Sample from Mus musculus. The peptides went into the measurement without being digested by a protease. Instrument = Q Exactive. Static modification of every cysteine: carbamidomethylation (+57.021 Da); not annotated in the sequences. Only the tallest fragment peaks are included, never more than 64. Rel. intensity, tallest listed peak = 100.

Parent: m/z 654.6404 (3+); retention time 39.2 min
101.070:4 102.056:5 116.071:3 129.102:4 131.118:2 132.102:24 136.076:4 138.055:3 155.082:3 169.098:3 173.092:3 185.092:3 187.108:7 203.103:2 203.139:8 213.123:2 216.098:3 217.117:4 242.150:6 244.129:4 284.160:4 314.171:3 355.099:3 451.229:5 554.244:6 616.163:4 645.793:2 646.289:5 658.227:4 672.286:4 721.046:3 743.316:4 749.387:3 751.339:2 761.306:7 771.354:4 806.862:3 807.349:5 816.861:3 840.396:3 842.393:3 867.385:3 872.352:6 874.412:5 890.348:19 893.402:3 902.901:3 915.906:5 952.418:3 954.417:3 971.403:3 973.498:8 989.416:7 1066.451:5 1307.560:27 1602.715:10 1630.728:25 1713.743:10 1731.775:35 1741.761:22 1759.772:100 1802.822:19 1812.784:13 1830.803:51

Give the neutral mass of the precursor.
1960.899 Da, which is the difference m/z − 1.00728 multiplied by 3.

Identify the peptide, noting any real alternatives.
EGSRTDDEVVQREEEAI, 99%

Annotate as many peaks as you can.
Imm-Q	101.07
a1	102.06
y1	132.10
y2	203.14
y3-H2O	314.17
b7	761.31
b14-H2O++	806.86
b14-NH3++	807.35
b8	890.35
b16++	915.91
b9-H2O	971.40
y8	973.50
b9	989.42
b14	1630.73
a15	1731.78
b15-H2O	1741.76
b15	1759.77
a16	1802.82
b16-H2O	1812.78
b16	1830.80